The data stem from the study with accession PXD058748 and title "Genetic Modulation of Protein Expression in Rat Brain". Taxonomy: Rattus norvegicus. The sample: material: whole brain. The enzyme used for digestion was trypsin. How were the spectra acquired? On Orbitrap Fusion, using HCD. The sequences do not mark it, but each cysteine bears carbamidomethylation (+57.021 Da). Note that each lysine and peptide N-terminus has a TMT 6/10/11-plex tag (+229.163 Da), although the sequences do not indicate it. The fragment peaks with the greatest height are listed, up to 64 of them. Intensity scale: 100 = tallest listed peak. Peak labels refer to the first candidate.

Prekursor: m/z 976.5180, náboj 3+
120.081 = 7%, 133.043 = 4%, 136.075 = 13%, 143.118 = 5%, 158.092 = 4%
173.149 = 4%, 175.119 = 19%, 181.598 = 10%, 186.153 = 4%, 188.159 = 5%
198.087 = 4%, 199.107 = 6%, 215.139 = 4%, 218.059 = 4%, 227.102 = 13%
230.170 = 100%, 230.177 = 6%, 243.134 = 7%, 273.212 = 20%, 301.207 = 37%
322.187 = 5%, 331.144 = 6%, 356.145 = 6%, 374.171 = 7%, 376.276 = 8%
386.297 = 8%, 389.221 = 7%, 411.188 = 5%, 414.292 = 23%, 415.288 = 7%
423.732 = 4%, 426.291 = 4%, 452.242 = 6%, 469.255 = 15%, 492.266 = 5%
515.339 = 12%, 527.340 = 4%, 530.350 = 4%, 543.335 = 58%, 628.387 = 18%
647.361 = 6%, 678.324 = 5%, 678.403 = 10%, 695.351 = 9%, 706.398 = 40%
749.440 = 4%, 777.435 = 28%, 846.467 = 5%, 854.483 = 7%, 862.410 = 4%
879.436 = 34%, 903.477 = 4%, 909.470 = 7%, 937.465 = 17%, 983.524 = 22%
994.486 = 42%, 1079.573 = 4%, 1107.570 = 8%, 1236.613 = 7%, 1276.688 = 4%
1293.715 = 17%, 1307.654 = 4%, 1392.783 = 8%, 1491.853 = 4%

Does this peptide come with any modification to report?
Modifications to report: none.

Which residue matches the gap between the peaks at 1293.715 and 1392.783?
Spacing 99.068 -> valine (V), residue mass 99.068.

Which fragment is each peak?
  175.119 y1 +R
  322.187 y2 +F
  469.255 y3 +F
  695.351 y5 +PE
  879.436 y7 +PS
  1293.715 y9 +GK
  647.361 y9 2+
  1392.783 y10 +V
  1491.853 y11 +V
  846.467 y13 2+ +AE
  301.207 b1 +A
  414.292 b2 +L
  543.335 b3 +E
  706.398 b4 +Y
  777.435 b5 +A
  937.465 b6 +C
  994.486 b7 +G
  1107.570 b8 +I
  1236.613 b9 +E
  1307.654 b10 +A
  158.092 y1-NH3
  678.324 y5-NH3
  862.410 y7-NH3
  1276.688 y9-NH3
  273.212 a1
  386.297 a2
  515.339 a3
  678.403 a4
  749.440 a5
  909.470 a6
  1079.573 a8
  199.107 int. PE-CO
  215.139 int. LE-CO
  218.059 int. CG
  227.102 int. PE
  243.134 int. LE
  331.144 int. CGI
  374.171 int. PEF
  411.188 int. PSPE
  415.288 int. GK
  120.081 imm. F
  133.043 imm. C(cam)
  136.075 imm. Y
  230.170 intact tag

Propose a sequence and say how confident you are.
ALEYACGIEAEVVGKPSPEFFR
How sure: near certain, 99%

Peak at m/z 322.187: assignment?
m/z: 322.187 | Ion: y2 | Description: the last 2 residues (FR), charge 1+

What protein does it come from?
Phospholysine phosphohistidine inorganic pyrophosphate phosphatase (Lhpp, Q5I0D5), residues 175 to 196; the same sequence is also encoded elsewhere (other genes: 1).